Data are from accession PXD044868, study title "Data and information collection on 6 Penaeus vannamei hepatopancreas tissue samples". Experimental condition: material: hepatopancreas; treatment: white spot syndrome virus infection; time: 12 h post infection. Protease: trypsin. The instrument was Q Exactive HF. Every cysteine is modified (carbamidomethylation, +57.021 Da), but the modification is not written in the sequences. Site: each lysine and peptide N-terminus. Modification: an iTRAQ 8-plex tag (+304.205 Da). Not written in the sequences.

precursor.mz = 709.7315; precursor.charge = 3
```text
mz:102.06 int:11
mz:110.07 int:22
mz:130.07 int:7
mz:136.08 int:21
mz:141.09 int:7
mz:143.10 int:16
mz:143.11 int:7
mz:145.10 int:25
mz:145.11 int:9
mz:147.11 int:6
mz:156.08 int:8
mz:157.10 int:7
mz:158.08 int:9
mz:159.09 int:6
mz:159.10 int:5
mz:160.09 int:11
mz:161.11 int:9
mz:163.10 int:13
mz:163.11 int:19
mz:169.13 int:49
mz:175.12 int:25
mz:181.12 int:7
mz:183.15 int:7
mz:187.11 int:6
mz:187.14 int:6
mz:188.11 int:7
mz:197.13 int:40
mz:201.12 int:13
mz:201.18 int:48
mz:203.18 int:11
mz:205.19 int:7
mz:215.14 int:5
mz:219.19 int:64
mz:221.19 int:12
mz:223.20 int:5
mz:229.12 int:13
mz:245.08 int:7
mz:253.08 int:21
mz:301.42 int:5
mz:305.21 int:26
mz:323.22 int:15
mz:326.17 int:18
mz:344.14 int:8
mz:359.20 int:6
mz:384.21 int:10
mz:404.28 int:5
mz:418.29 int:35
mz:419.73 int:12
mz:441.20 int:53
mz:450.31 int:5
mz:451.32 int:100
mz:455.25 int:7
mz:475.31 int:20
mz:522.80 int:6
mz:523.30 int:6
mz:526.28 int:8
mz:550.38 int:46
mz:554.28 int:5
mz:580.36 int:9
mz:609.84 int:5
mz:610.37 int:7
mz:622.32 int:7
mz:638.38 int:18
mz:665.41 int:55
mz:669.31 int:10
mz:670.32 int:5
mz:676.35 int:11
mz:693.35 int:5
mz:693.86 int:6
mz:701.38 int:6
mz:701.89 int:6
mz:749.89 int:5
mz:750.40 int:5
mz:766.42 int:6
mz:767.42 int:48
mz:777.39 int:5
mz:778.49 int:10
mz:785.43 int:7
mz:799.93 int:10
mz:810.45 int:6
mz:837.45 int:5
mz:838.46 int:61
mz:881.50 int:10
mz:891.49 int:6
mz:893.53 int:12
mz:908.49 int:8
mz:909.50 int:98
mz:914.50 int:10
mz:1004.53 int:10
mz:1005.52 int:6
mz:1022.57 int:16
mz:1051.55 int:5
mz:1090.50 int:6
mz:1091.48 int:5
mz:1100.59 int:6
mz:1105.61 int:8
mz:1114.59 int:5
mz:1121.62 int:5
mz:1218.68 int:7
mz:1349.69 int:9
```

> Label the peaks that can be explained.
102.06 [imm(E)]; 136.08 [imm(Y)]; 305.21 [whole tag]; 326.17 [int(PVE)]; 344.14 [int(VED)]; 418.29 [b1]; 441.20 [int(PVED)]; 451.32 [y1]; 475.31 [b2]; 550.38 [y2]; 554.28 [int(PVEDI)]; 609.84 [y8^2+]; 610.37 [a3]; 638.38 [b3]; 665.41 [y3]; 669.31 [int(PVEDID)]; 767.42 [b4]; 778.49 [y4]; 838.46 [b5]; 881.50 [a6]; 891.49 [b6-H2O]; 893.53 [y5]; 909.50 [b6]; 1004.53 [y6-H2O]; 1005.52 [y6-NH3]; 1022.57 [y6]; 1105.61 [b8]; 1121.62 [y7]; 1218.68 [y8]; 1349.69 [b10]

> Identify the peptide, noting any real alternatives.
LGYEAAPVEDIDVK
Est. probability: 0.99

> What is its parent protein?
Putative E1b-55kD-associated protein (C7M84_014819, A0A3R7SMF4), residues 272 to 285.

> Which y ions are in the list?
y1, y2, y3, y4, y5, y6, y7 and y8.